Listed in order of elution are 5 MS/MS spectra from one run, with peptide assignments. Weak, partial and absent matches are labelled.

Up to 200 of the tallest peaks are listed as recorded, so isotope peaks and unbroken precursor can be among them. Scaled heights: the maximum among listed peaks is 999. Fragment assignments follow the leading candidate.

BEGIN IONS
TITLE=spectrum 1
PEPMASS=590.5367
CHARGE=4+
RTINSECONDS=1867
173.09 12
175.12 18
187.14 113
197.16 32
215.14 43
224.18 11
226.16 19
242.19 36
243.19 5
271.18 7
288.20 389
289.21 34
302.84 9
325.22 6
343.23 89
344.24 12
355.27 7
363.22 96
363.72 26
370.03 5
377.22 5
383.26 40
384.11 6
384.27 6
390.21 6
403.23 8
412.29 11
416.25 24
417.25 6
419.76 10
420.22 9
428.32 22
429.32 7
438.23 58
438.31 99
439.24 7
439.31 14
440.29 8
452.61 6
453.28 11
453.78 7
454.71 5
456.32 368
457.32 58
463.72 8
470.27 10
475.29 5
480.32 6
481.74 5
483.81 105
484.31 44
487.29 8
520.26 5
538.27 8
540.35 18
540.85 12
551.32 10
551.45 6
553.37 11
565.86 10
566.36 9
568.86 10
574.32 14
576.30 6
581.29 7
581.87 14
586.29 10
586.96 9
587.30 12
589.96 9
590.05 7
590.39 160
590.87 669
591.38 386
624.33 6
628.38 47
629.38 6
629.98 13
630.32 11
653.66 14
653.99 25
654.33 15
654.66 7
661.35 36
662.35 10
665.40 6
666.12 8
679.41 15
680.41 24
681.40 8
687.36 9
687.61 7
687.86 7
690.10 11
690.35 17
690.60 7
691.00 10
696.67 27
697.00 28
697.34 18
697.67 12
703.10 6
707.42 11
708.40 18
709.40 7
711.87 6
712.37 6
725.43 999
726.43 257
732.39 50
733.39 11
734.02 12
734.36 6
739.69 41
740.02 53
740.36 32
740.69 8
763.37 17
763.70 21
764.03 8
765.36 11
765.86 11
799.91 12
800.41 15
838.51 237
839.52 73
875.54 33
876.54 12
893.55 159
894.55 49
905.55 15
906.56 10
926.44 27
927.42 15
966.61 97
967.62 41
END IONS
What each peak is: nothing assigned
Shortlist: not identified
Several fragments fit a peptide of similar m/z: TLKLPPKDLR, 2+, precursor 590.87. Ions: 175.12 y1, 215.14 b2, 288.20 y2, 343.23 b3, 403.23 y3, 456.32 b4, 553.37 b5, 628.38 y5, 725.43 y6, 838.51 y7, 893.55 b8, 966.61 y8

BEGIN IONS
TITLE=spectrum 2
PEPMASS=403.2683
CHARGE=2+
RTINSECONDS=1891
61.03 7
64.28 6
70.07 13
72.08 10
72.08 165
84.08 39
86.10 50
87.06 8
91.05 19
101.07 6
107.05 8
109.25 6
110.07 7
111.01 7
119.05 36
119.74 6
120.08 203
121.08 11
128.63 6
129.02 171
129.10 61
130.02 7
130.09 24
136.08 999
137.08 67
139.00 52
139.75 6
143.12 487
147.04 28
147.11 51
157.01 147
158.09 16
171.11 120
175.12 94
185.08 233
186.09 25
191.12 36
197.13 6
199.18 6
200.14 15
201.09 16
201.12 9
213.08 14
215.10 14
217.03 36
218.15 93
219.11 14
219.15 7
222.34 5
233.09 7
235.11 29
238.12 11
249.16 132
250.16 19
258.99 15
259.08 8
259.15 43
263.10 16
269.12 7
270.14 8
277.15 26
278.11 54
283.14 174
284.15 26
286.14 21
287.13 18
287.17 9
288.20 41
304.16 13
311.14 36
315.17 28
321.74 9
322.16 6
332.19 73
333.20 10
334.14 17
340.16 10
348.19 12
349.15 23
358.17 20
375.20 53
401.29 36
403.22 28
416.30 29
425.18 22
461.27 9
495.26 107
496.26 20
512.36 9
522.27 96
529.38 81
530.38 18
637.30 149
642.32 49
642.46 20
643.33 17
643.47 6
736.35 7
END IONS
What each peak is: nothing assigned
Shortlist: no reliable match

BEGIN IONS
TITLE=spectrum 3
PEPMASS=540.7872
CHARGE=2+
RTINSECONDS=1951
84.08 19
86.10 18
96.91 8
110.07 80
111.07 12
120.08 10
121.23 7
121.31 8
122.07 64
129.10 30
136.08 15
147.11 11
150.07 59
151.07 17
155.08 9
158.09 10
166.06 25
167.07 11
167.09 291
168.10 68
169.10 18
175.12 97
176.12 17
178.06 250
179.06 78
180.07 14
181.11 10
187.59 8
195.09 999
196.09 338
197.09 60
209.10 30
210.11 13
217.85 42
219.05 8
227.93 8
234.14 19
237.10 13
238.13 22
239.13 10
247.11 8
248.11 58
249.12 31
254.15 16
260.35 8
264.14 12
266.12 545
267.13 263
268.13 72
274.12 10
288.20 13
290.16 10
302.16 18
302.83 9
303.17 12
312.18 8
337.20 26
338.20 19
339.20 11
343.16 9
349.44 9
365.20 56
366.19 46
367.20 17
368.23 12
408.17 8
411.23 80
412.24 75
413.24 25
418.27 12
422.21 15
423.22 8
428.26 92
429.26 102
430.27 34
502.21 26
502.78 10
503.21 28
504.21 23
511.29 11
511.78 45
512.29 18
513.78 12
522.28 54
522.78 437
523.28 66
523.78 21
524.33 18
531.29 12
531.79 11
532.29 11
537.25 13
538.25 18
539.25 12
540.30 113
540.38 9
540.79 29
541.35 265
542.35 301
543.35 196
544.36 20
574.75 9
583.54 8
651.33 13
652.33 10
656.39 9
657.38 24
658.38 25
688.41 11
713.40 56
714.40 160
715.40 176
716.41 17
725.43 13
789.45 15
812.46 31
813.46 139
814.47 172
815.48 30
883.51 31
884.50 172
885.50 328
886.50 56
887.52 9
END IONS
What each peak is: 129.10 y1-H2O, 234.14 y2, 84.08 imm. K-NH3, 86.10 imm. L/I, 136.08 imm. Y, 789.45 y8, 418.27 y4, 264.14 a2, 531.79 precursor-H2O++, 147.11 y1, 274.12 b2-H2O
Shortlist:
1. QYTGVNAISK	likely, 70%

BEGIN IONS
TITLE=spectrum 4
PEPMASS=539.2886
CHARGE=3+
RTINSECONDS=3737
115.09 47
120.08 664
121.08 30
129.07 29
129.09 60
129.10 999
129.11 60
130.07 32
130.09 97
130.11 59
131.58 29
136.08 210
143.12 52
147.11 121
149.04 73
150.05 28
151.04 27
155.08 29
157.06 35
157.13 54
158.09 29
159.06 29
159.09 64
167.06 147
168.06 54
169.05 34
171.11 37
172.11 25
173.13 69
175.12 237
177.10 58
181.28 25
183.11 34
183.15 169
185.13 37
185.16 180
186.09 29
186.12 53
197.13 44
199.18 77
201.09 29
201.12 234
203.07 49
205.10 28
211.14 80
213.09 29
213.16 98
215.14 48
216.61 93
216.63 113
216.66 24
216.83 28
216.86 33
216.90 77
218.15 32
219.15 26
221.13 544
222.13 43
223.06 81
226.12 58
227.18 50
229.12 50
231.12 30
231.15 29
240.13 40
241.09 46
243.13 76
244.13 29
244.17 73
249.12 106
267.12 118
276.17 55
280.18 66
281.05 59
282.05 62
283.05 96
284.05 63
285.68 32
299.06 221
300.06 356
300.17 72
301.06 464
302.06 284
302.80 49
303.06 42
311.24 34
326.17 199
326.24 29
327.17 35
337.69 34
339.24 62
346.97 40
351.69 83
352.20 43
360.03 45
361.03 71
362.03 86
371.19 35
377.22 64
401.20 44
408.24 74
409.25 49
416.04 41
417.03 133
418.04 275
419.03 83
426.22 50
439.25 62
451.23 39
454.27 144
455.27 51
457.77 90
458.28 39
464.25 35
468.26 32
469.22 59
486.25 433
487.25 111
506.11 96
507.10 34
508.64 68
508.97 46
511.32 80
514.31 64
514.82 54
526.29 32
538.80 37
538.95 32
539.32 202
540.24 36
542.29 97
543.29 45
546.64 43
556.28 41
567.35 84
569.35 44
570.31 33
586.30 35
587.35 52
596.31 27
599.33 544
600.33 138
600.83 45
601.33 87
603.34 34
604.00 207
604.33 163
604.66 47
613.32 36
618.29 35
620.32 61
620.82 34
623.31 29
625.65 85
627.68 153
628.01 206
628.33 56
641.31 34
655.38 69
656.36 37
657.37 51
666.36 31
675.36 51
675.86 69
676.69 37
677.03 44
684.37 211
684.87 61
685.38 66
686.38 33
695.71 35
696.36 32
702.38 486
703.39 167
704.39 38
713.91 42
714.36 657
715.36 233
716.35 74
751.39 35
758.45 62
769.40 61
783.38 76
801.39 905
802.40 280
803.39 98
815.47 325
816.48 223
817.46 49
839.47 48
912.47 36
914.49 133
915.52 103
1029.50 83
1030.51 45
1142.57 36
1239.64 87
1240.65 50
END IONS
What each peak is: nothing assigned
Shortlist: no peptide assigned

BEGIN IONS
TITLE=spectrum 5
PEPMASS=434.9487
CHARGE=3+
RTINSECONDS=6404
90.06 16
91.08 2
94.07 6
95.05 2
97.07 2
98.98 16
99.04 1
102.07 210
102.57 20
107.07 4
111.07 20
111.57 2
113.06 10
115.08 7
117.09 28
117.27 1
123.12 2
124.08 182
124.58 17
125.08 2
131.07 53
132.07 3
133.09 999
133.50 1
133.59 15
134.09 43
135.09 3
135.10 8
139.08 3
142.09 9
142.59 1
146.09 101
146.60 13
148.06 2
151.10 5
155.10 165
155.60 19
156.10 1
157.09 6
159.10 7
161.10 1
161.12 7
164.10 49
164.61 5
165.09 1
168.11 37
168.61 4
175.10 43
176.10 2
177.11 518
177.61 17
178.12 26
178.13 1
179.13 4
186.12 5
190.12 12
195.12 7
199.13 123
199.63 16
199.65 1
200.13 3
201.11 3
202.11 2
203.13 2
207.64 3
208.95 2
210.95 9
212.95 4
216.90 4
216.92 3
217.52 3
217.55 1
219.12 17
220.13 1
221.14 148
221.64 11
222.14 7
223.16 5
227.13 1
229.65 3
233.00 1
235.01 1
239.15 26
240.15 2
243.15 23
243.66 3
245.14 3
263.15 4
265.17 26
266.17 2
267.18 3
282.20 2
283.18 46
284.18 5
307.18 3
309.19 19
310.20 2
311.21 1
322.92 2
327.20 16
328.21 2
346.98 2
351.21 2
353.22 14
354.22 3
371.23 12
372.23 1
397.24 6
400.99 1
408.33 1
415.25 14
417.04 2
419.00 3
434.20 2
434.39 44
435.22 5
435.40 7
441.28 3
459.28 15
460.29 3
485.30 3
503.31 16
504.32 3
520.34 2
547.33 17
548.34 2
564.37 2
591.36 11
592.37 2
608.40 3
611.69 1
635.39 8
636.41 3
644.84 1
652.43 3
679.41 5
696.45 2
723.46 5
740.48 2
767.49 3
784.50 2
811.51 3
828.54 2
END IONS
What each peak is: nothing assigned
Shortlist: no reliable match

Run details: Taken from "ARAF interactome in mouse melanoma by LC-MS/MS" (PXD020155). Species sampled: Mus musculus. Experimental condition: strain: NRAS-mutated mouse melanoma cells; material: cultured melanoma cells; medium: HAM F-12 with 10% fetal bovine serum; extract: anti-ARAF immunoprecipitation, on-bead tryptic digest. The digesting enzyme was trypsin. Fragment spectra were generated by HCD and measured on Q Exactive HF-X.